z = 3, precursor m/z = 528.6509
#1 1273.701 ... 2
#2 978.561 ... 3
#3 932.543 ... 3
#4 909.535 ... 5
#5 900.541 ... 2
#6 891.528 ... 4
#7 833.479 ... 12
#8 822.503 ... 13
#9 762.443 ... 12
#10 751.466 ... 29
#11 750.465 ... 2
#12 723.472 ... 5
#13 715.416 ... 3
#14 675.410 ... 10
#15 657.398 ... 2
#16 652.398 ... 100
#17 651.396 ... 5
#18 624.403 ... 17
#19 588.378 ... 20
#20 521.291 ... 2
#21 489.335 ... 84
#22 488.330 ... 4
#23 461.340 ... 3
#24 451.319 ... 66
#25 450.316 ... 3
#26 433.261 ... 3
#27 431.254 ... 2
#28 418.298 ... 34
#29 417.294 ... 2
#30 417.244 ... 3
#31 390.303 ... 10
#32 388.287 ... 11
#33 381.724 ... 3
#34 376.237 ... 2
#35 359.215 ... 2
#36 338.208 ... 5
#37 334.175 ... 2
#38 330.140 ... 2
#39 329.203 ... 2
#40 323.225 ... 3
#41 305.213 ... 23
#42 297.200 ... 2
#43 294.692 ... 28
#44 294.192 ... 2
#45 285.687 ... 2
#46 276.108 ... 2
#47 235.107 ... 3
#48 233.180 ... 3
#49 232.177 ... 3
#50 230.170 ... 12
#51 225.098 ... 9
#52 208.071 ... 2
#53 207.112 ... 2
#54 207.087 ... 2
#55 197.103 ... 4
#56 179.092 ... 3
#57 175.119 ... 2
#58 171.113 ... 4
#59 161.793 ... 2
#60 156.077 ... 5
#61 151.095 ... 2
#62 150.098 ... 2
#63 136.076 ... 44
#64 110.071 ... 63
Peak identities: 451.319: y1 +K[+304.2071], 588.378: y2 +H, 294.692: y2++, 675.410: y3 +S, 338.208: y3++, 762.443: y4 +S, 381.724: y4++, 833.479: y5 +A, 417.244: y5++, 932.543: y6 +V, 418.298: b1 +[+304.2071]-L, 489.335: b2 +A, 652.398: b3 +Y, 751.466: b4 +V, 822.503: b5 +A, 909.535: b6 +S, 657.398: y3-H2O, 329.203: y3-H2O++, 891.528: b6-H2O, 978.561: b7-H2O, 390.303: a1, 461.340: a2, 624.403: a3, 723.472: a4, 171.113: int. VA, 197.103: int. SH-CO, 207.087: int. SH-H2O, 207.112: int. AY-CO, 225.098: int. SH, 235.107: int. AY, 334.175: int. AYV, 110.071: imm H, 136.076: imm Y, 305.213: cleaved tag
Interpretation: [+304.2071]-LAYVASSHK[+304.2071]
Est. probability: 0.99
Alternatives: none in contention
Monoisotopic mass: 1582.9328 Da
Bonds covered: 8 of 8
Protein: Myosin-9 (MYH9, P35579)
Protein positions: 191-199
Taxon: Homo sapiens

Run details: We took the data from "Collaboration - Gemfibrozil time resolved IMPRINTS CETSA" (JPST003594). Species of origin: Homo sapiens. Conditions of this sample: strain: PC3; fraction: 18. The sample was digested using trypsin. Fragment spectra were generated by HCD and measured on Q Exactive.